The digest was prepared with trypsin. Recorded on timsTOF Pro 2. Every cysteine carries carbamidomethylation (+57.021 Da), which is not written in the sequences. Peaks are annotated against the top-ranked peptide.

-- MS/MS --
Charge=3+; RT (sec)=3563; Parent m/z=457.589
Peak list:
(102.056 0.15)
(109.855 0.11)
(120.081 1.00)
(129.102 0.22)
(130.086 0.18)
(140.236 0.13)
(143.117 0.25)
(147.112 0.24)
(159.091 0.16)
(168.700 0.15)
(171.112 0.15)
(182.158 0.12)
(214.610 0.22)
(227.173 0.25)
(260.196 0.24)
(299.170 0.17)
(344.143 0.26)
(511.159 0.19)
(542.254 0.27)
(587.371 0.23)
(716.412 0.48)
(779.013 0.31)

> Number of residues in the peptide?
12 residues long.

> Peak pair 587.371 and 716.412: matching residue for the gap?
The observed gap, 129.041, agrees with the residue mass of glutamate (E), 129.043.

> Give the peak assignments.
ion	m/z
y1	147.112
y2	260.196
y5	587.371
y6	716.412
b2	171.112
b3	299.170
b5	542.254
y1-H2O	129.102
y1-NH3	130.086
a2	143.117
II internal	227.173
EDV internal	344.143
imm E	102.056

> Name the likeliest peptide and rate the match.
AVQQDIEDVIIK
Confidence: 99%

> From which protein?
Uncharacterized protein (GSPATT00027785001, A0BDY7), residues 483 to 494; number of other genes with the same peptide: 1.

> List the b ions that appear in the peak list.
b2, b3 and b5.

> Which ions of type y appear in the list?
y1, y2, y5 and y6.